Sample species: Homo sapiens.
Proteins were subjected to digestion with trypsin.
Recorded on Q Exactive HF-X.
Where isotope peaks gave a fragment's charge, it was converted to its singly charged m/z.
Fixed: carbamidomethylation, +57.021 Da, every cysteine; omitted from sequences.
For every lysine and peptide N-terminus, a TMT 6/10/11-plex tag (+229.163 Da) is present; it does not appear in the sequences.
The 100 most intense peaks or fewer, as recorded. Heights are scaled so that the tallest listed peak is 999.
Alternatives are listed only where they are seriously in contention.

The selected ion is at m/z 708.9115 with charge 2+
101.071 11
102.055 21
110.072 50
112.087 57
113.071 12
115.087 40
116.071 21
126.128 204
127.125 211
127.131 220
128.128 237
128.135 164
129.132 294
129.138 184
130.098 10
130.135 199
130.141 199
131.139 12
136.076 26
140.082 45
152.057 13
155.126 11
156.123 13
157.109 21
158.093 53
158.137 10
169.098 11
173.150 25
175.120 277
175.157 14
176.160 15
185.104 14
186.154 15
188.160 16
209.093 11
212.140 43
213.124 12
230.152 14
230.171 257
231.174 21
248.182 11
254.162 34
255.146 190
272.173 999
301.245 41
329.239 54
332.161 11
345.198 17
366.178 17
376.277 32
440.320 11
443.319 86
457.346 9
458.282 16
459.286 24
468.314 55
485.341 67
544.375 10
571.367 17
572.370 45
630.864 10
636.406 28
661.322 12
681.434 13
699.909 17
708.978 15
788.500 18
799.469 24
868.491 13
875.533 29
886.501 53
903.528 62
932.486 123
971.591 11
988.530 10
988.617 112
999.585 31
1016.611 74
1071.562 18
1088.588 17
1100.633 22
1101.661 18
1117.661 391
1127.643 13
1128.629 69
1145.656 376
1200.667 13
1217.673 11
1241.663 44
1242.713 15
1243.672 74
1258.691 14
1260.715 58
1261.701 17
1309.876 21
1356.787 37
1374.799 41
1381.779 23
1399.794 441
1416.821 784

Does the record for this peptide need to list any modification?
No.

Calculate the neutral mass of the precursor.
1415.808 Da [(m/z − 1.00728) × 2].

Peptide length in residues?
Number of residues: 10.

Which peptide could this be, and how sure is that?
VRPAYSLEPR (0.99)

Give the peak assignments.
imm E (102.055) | imm R-NH3 (112.087) | reporter ion (126.128) | reporter ion (127.125) | reporter ion (127.131) | reporter ion (128.128) | reporter ion (128.135) | reporter ion (129.132) | reporter ion (129.138) | reporter ion (130.135) | reporter ion (130.141) | reporter ion (131.139) | imm Y (136.076) | y1-H2O (157.109) | y1-NH3 (158.093) | PA internal (169.098) | y1 (175.120) | cleaved tag (230.171) | cleaved tag M+1 (231.174) | y2-H2O (254.162) | y2-NH3 (255.146) | y2 (272.173) | a1 (301.245) | b1 (329.239) | PAY internal (332.161) | a2 (457.346) | b2-NH3 (468.314) | b2 (485.341) | b4-NH3 (636.406) | PAYSLE internal (661.322) | precursor-H2O++ (699.909) | b5-NH3 (799.469) | a6 (875.533) | b6-NH3 (886.501) | b6 (903.528) | y8 (932.486) | a7 (988.617) | b7-NH3 (999.585) | b7 (1016.611) | y9-NH3 (1071.562) | y9 (1088.588) | a8 (1117.661) | b8-H2O (1127.643) | b8-NH3 (1128.629) | b8 (1145.656) | b9 (1242.713) | precursor (1416.821)

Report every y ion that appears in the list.
y1, y2, y8 and y9.

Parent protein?
RNA-binding protein 15 (RBM15, Q96T37), residues 339 to 348.

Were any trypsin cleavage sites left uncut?
None.

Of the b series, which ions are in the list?
b1, b2, b6, b7, b8 and b9.